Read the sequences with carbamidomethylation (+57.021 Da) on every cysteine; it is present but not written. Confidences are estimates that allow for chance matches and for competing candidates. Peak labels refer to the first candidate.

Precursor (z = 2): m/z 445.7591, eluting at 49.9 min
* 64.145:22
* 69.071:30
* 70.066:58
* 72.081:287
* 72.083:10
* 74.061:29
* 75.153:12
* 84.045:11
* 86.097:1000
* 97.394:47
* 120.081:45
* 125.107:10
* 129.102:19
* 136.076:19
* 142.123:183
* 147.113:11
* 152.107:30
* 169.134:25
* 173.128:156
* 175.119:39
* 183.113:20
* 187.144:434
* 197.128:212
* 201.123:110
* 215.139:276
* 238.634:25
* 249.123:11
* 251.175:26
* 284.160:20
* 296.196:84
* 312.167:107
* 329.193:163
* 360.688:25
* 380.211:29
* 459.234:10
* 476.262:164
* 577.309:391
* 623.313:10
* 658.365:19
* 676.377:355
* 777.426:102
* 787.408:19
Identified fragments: 70.066 -> immonium P, 72.081 -> immonium V, 74.061 -> immonium T, 86.097 -> immonium L/I, 120.081 -> immonium F, 173.128 -> TV-CO internal, 175.119 -> y1, 183.113 -> TV-H2O internal, 187.144 -> a2, 197.128 -> b2-H2O, 201.123 -> TV internal, 215.139 -> b2, 238.634 -> y4^2, 249.123 -> TF internal, 296.196 -> b3-H2O, 312.167 -> y3-NH3, 329.193 -> y3, 380.211 -> y7-H2O^2, 459.234 -> y4-NH3, 476.262 -> y4, 577.309 -> y5, 658.365 -> y6-H2O, 676.377 -> y6, 777.426 -> y7
Candidate peptides: {"ITVTFPGR": "very high"}
Modified residues: none
Calculated monoisotopic mass: 889.5022 Da
Precursor mass error: +1.7 ppm
Protein's organism: Porites lobata
Observed mass: 889.504 Da

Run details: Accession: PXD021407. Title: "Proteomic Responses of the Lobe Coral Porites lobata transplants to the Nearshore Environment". The biological source of the sample is Porites lobata. Conditions of this sample: material: coral fragment; extract: host S9 post-mitochondrial protein fraction, tryptic digest. The digesting enzyme was trypsin. Instrument and fragmentation method: Q Exactive, HCD.